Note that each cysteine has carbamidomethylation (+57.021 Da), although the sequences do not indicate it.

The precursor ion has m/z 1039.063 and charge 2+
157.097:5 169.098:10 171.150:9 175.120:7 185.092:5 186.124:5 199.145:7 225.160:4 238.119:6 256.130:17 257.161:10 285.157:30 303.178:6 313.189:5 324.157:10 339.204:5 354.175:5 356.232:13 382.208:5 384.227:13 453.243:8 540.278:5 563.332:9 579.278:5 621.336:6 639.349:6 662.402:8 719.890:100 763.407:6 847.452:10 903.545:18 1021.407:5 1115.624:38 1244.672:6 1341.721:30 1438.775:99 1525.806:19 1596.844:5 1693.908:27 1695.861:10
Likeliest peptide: VVGGAPASPPEPDAAVVFIQR
Posterior probability: 99%
Not ruled out: none
Theoretical neutral mass: 2076.1004 Da; Explained intensity: 89%; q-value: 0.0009; Protein's organism: Bombyx mori; Measured neutral mass: 2076.111 Da; Cleavage: one end was not made by the enzyme; Order not shown by the fragments: P12-D13, A14-V16, F18-I19
What each peak is:
- y13^2, 719.89
- y13, 1438.78
- y10, 1115.62
- int. VGGA, 285.16
- y12, 1341.72
- y16, 1693.91
- y14, 1525.81
- y8, 903.55
- int. PAS, 256.13
- a5, 356.23
- b5, 384.23
- y16^2, 847.45
- int. AP, 169.10
- int. PPE, 324.16
- y4, 563.33
- a2, 171.15
- y5, 662.40
- y1, 175.12
- b2, 199.15
- b8, 639.35
- y11, 1244.67
- b8-18, 621.34
- int. PAS-18, 238.12
- y2, 303.18
- y14^2, 763.41
- int. SP, 185.09
- int. VG, 157.10
- b4, 313.19
- y15, 1596.84
- int. PASPPE, 579.28

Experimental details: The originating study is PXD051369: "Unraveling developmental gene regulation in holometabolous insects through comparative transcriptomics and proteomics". Organism: Bombyx mori. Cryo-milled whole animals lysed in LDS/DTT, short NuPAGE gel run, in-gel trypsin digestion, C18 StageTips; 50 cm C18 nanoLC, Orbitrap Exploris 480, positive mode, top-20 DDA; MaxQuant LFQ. Sample conditions: material: whole animal; time: pupa, day 3 post-pupation; stage: pupa. The sample was digested using trypsin. Precursors were fragmented using HCD; instrument: Orbitrap Exploris 480.